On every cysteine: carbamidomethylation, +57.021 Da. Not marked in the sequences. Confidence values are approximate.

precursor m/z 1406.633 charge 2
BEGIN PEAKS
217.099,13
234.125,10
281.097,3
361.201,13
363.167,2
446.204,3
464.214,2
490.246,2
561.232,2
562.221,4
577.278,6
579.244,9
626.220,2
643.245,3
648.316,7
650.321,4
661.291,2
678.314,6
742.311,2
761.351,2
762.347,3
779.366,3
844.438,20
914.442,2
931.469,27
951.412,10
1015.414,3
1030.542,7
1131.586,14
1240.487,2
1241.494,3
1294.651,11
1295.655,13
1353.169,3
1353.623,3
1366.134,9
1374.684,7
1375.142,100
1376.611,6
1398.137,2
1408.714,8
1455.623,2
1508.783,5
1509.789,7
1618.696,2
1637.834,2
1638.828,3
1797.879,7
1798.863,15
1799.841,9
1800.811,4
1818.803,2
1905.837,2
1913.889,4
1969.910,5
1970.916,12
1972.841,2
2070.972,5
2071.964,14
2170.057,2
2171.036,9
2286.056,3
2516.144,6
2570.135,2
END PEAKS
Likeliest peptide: KM(ox)ETDVTGDCETLYTVSPVASEWR, carrying a sodium ion in place of a proton (+21.982 Da) at an undetermined site
Match probability: 90%
Peak assignments: 361.20 = y_2+ | 363.17 = b_3-CH4SO+ | 464.21 = b_4-CH4SO+ | 490.25 = y_3+ | 577.28 = y_4+ | 579.24 = b_5-CH4SO+ | 626.22 = b_5-NH3+ | 643.25 = b_5+ | 648.32 = y_5+ | 678.31 = b_6-CH4SO+ | 742.31 = b_6+ | 779.37 = b_7-CH4SO+ | 844.44 = y_7+ | 914.44 = y_8-NH3+ | 931.47 = y_8+ | 951.41 = b_9-CH4SO+ | 1015.41 = b_9+ | 1030.54 = y_9+ | 1131.59 = y_10+ | 1240.49 = b_11-CH4SO+ | 1241.49 = b_11-CH4SO+ 13C | 1294.65 = y_11+ | 1295.66 = y_11+ 13C | 1398.14 = prec-NH3++ | 1508.78 = y_13+ | 1509.79 = y_13+ 13C | 1637.83 = y_14+ | 1638.83 = y_14+ 13C | 1797.88 = y_15+ | 1969.91 = y_17+ | 2070.97 = y_18+ | 2170.06 = y_19+

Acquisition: The biological material was derived from Bombyx mori. Sample details: material: whole animal; time: egg, freshly laid (white); stage: egg. Protein cleavage by trypsin. Data were collected with HCD fragmentation on Orbitrap Exploris 480.